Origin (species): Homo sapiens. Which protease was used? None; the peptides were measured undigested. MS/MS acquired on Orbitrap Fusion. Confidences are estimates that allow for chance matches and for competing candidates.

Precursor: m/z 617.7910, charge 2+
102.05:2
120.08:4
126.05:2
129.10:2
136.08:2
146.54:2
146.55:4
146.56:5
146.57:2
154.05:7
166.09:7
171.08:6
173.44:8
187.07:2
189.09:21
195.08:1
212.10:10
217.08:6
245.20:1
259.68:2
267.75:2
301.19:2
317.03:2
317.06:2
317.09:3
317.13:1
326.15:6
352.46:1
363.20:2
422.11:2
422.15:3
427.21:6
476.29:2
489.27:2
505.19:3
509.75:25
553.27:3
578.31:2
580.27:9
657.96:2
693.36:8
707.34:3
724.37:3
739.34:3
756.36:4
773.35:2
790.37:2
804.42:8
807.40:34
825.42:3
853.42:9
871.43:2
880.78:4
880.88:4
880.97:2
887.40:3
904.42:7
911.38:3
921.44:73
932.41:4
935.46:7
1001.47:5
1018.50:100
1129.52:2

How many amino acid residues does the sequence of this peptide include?
Residue count: 10.

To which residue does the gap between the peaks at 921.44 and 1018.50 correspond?
Between the peaks lies a gap of 97.06, matching proline (P), for which the residue mass is 97.05.

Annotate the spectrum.
imm E	102.05
imm F	120.08
y1	166.09
a2	189.09
PN internal	212.10
b2	217.08
PNN internal	326.15
y8^2	509.75
y4	580.27
y5	693.36
PNNLRE internal	724.37
y6-NH3	790.37
y6	807.40
y7-NH3	904.42
y7	921.44
y8-NH3	1001.47
y8	1018.50
y9-H2O	1129.52

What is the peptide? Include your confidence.
#1 SEPNNLREEF, secure

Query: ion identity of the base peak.
m/z 1018.50 = y8; the last 8 residues (PNNLREEF), charge 1+.

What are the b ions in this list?
b2.